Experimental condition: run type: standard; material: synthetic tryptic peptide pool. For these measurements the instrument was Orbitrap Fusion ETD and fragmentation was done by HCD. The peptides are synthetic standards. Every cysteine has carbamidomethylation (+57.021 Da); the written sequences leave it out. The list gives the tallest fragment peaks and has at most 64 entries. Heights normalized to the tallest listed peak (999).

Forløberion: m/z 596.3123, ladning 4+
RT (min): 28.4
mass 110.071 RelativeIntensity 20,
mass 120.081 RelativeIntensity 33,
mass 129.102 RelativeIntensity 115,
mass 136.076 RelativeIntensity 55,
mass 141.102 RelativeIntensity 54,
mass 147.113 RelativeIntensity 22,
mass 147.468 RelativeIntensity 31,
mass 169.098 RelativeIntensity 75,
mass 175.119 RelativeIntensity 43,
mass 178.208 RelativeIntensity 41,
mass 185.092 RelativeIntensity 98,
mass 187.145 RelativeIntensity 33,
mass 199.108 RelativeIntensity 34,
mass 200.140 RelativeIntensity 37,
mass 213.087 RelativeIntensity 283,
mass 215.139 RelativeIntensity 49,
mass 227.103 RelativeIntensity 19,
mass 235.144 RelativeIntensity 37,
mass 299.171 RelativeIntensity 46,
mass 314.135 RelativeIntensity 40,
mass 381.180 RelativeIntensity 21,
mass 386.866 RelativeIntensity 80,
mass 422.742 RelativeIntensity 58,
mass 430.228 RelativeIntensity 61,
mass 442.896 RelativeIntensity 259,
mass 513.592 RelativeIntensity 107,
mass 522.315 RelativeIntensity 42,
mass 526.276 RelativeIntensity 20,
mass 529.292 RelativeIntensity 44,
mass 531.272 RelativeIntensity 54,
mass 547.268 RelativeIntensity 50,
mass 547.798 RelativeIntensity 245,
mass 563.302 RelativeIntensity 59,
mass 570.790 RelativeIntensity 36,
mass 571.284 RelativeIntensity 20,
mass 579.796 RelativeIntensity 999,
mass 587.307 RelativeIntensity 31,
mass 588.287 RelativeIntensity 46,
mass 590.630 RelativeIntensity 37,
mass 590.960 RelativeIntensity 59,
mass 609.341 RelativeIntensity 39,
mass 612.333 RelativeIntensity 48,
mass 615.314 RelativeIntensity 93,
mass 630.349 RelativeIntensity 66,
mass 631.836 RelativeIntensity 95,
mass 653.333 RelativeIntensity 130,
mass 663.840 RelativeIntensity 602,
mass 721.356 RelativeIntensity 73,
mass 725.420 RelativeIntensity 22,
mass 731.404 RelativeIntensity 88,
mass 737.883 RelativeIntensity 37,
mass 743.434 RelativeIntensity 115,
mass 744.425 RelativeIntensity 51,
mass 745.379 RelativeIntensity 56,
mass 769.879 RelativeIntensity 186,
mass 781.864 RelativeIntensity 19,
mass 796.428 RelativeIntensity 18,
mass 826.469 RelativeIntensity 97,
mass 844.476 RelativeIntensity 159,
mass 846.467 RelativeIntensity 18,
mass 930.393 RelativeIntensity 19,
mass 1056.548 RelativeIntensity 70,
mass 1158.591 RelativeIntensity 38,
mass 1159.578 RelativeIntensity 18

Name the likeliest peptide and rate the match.
AKSELTLTPDPAPPM[+15.9949]AHSPLHR, almost certain, 99%

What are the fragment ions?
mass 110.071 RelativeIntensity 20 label immonium H,
mass 120.081 RelativeIntensity 33 label ?,
mass 129.102 RelativeIntensity 115 label ?,
mass 136.076 RelativeIntensity 55 label ?,
mass 141.102 RelativeIntensity 54 label internal PA-CO,
mass 147.113 RelativeIntensity 22 label ?,
mass 147.468 RelativeIntensity 31 label ?,
mass 169.098 RelativeIntensity 75 label internal PA,
mass 175.119 RelativeIntensity 43 label y1,
mass 178.208 RelativeIntensity 41 label ?,
mass 185.092 RelativeIntensity 98 label internal SP,
mass 187.145 RelativeIntensity 33 label internal LT-CO,
mass 199.108 RelativeIntensity 34 label internal TP,
mass 200.140 RelativeIntensity 37 label b2,
mass 213.087 RelativeIntensity 283 label internal PD,
mass 215.139 RelativeIntensity 49 label internal LT,
mass 227.103 RelativeIntensity 19 label ?,
mass 235.144 RelativeIntensity 37 label ?,
mass 299.171 RelativeIntensity 46 label ?,
mass 314.135 RelativeIntensity 40 label internal TPD,
mass 381.180 RelativeIntensity 21 label internal PDPA,
mass 386.866 RelativeIntensity 80 label y10+++,
mass 422.742 RelativeIntensity 58 label b8++,
mass 430.228 RelativeIntensity 61 label ?,
mass 442.896 RelativeIntensity 259 label y12+++,
mass 513.592 RelativeIntensity 107 label y14+++,
mass 522.315 RelativeIntensity 42 label y4,
mass 526.276 RelativeIntensity 20 label ?,
mass 529.292 RelativeIntensity 44 label b5,
mass 531.272 RelativeIntensity 54 label y9++,
mass 547.268 RelativeIntensity 50 label y15+++,
mass 547.798 RelativeIntensity 245 label y10-CH4SO++,
mass 563.302 RelativeIntensity 59 label ?,
mass 570.790 RelativeIntensity 36 label y10-H2O++,
mass 571.284 RelativeIntensity 20 label y10-NH3++,
mass 579.796 RelativeIntensity 999 label y10++,
mass 587.307 RelativeIntensity 31 label ?,
mass 588.287 RelativeIntensity 46 label ?,
mass 590.630 RelativeIntensity 37 label ?,
mass 590.960 RelativeIntensity 59 label ?,
mass 609.341 RelativeIntensity 39 label y5,
mass 612.333 RelativeIntensity 48 label b6-H2O,
mass 615.314 RelativeIntensity 93 label y11++,
mass 630.349 RelativeIntensity 66 label b6,
mass 631.836 RelativeIntensity 95 label y12-CH4SO++,
mass 653.333 RelativeIntensity 130 label b19+++,
mass 663.840 RelativeIntensity 602 label y12++,
mass 721.356 RelativeIntensity 73 label y13++,
mass 725.420 RelativeIntensity 22 label b7-H2O,
mass 731.404 RelativeIntensity 88 label ?,
mass 737.883 RelativeIntensity 37 label y14-CH4SO++,
mass 743.434 RelativeIntensity 115 label b7,
mass 744.425 RelativeIntensity 51 label b7 13C,
mass 745.379 RelativeIntensity 56 label ?,
mass 769.879 RelativeIntensity 186 label y14++,
mass 781.864 RelativeIntensity 19 label ?,
mass 796.428 RelativeIntensity 18 label ?,
mass 826.469 RelativeIntensity 97 label b8-H2O,
mass 844.476 RelativeIntensity 159 label b8,
mass 846.467 RelativeIntensity 18 label ?,
mass 930.393 RelativeIntensity 19 label ?,
mass 1056.548 RelativeIntensity 70 label b10,
mass 1158.591 RelativeIntensity 38 label y10,
mass 1159.578 RelativeIntensity 18 label y10 13C

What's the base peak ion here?
That peak, m/z 579.796, is y10++: the last 10 residues (PPMAHSPLHR), charge 2+.

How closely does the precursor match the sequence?
Taking 596.3113 as the calculated m/z, the error equals +1.6 ppm.